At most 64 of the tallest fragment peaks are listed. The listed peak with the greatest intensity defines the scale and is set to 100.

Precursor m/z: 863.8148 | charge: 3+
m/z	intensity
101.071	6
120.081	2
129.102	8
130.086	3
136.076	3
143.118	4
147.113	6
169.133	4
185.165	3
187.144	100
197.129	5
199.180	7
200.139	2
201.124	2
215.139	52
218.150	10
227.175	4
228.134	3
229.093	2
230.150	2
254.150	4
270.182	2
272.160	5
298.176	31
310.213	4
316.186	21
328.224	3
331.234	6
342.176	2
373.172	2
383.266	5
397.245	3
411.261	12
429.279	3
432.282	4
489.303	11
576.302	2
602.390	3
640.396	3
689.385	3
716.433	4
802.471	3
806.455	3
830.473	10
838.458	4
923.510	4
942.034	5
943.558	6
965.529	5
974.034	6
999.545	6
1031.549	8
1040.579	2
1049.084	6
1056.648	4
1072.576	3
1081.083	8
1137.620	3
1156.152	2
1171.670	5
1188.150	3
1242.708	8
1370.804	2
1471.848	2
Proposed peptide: TLTLVDTGIGM(+15.99)TKADLINNLGTIAK 50%; alternatively TLTIVDTGIGM(+15.99)TKADLINNLGTIAK 50%
Fragment assignments for the leading candidate:
129.10 → y1-H2O
130.09 → y1-NH3
147.11 → y1
187.14 → a2
197.13 → b2-H2O
199.18 → internal LI-CO
200.14 → y2-H2O
201.12 → y2-NH3
215.14 → b2
218.15 → y2
227.18 → internal LI
228.13 → internal IN
229.09 → internal NN
230.15 → internal TK
254.15 → internal TGI-H2O
272.16 → internal TGI
298.18 → b3-H2O
310.21 → internal LTL-H2O
316.19 → b3
328.22 → internal LTL
331.23 → y3
342.18 → internal INN
373.17 → internal VDTG
411.26 → b4-H2O
432.28 → y4
489.30 → y5
602.39 → y6
716.43 → y7
806.46 → y16-CH4SO²⁺
830.47 → y8
838.46 → y16²⁺
923.51 → y18²⁺
942.03 → y19-CH4SO²⁺
943.56 → y9
965.53 → y19-NH3²⁺
974.03 → y19²⁺
999.55 → y20-CH4SO²⁺
1031.55 → y20²⁺
1049.08 → y21-CH4SO²⁺
1056.65 → y10
1072.58 → y21-NH3²⁺
1081.08 → y21²⁺
1137.62 → y22²⁺
1156.15 → y23-CH4SO²⁺
1171.67 → y11
1188.15 → y23²⁺
1242.71 → y12
1370.80 → y13
1471.85 → y14

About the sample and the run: Taxon: Homo sapiens. Sample conditions: material: breast tumour tissue (FFPE) spiked with super-SILAC mix. enzyme=trypsin. These are HCD spectra.